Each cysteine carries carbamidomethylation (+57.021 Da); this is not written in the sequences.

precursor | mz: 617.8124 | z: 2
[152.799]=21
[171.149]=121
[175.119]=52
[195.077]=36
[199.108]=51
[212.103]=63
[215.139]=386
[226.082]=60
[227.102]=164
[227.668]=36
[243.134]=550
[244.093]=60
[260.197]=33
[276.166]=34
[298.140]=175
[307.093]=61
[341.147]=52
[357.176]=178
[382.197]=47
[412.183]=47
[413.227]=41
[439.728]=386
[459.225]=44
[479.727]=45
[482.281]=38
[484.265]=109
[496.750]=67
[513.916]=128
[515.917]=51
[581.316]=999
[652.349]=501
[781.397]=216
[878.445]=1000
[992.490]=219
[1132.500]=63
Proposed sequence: LENPEAPAHTR (confidence 99%)
PTMs: none
Precursor mass error: +0.0 ppm
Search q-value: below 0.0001
Protein: Probable aldehyde dehydrogenase (PA2378, Q9I1A1)
Location: 520-530
Taxon: Pseudomonas aeruginosa
Measured neutral mass: 1233.610 Da
Order taken from the database: L1-E2
Annotation:
[152.799]=21 = ?
[171.149]=121 = ?
[175.119]=52 = y1+
[195.077]=36 = ?
[199.108]=51 = int PE-CO
[212.103]=63 = int NP
[215.139]=386 = a2+
[226.082]=60 = int EN-H2O
[227.102]=164 = int PE
[227.668]=36 = ?
[243.134]=550 = b2+
[244.093]=60 = int EN
[260.197]=33 = ?
[276.166]=34 = y2+
[298.140]=175 = int PEA
[307.093]=61 = ?
[341.147]=52 = int ENP
[357.176]=178 = b3+
[382.197]=47 = y7-H2O++
[412.183]=47 = int NPEA
[413.227]=41 = y3+
[439.728]=386 = y8++
[459.225]=44 = ?
[479.727]=45 = ?
[482.281]=38 = ?
[484.265]=109 = y4+
[496.750]=67 = y9++
[513.916]=128 = ?
[515.917]=51 = ?
[581.316]=999 = y5+
[652.349]=501 = y6+
[781.397]=216 = y7+
[878.445]=1000 = y8+
[992.490]=219 = y9+
[1132.500]=63 = ?

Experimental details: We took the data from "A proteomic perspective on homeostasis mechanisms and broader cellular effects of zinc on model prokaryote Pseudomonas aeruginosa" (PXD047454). This sample is of Pseudomonas aeruginosa PAO1 origin. Recorded for this sample: material: cells; medium: M9 minimal medium; time: 16 h (mid-log phase). Protease for the digest: trypsin. Acquisition was done on Q Exactive.